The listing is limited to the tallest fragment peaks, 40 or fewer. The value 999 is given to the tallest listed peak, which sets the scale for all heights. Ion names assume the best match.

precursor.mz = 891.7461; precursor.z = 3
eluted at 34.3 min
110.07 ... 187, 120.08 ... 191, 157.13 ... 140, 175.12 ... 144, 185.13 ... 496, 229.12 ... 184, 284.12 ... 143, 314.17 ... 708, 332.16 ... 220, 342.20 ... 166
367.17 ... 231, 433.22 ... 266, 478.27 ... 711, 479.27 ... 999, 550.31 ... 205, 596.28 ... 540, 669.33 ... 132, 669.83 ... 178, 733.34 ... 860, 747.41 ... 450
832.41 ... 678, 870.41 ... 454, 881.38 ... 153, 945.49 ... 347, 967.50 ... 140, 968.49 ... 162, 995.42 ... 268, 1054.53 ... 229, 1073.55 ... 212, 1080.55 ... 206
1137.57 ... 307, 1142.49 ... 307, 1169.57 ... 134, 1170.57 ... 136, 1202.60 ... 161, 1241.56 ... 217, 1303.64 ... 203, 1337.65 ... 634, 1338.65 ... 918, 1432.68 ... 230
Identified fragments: 175.12 [y1] | 433.22 [y4] | 596.28 [y5] | 733.34 [y6] | 367.17 [y6(2+)] | 832.41 [y7] | 945.49 [y8] | 1073.55 [y9] | 1202.60 [y10] | 1303.64 [y11] | 1432.68 [y12] | 881.38 [b9] | 995.42 [b10] | 1142.49 [b11] | 1241.56 [b12] | 110.07 [Imm-H] | 120.08 [Imm-F]
Top hit: [+43.0058]-GIDSEGHAANFVETEQIVHYSGNR
Assignment confidence: low, 50%
Measured neutral mass: 2672.216 Da

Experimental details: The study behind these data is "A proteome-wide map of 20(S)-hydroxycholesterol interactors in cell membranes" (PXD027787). This sample is of Mus musculus origin. The sample: strain: NIH3T3; material: cell lysate; extract: biotinylated 20(S)-hydroxycholesterol probe pulldown. Proteolysis: trypsin. Fragmentation was carried out by HCD.